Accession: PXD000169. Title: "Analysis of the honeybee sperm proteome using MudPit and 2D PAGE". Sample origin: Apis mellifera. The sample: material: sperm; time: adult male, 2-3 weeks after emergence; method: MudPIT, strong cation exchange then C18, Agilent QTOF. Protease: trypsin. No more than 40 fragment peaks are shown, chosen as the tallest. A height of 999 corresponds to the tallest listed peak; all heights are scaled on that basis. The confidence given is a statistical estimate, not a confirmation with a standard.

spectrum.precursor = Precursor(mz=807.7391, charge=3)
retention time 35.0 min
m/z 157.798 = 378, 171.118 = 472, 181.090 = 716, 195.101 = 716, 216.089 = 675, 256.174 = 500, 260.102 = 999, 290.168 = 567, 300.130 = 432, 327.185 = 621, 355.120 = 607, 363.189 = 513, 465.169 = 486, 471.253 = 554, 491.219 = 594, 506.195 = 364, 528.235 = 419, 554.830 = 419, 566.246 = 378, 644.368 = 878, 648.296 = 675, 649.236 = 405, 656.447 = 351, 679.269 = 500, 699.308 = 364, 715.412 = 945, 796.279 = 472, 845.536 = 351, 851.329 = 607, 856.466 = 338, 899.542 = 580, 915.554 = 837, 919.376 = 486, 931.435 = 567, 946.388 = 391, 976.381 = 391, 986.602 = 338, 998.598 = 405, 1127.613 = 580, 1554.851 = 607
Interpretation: SQSTNDSFPTVMQVALALEINR (confidence 60%)
Observed mass: 2420.195 Da
Labelled peaks:
m/z 157.798 = 378 [?], 171.118 = 472 [?], 181.090 = 716 [?], 195.101 = 716 [?], 216.089 = 675 [?], 256.174 = 500 [?], 260.102 = 999 [?], 290.168 = 567 [?], 300.130 = 432 [?], 327.185 = 621 [?], 355.120 = 607 [?], 363.189 = 513 [?], 465.169 = 486 [?], 471.253 = 554 [?], 491.219 = 594 [?], 506.195 = 364 [?], 528.235 = 419 [?], 554.830 = 419 [y10-H2O++], 566.246 = 378 [?], 644.368 = 878 [y5+], 648.296 = 675 [?], 649.236 = 405 [?], 656.447 = 351 [?], 679.269 = 500 [?], 699.308 = 364 [?], 715.412 = 945 [y6+], 796.279 = 472 [?], 845.536 = 351 [?], 851.329 = 607 [?], 856.466 = 338 [?], 899.542 = 580 [y8+], 915.554 = 837 [?], 919.376 = 486 [?], 931.435 = 567 [?], 946.388 = 391 [b9-H2O+], 976.381 = 391 [?], 986.602 = 338 [?], 998.598 = 405 [y9+], 1127.613 = 580 [?], 1554.851 = 607 [y14+]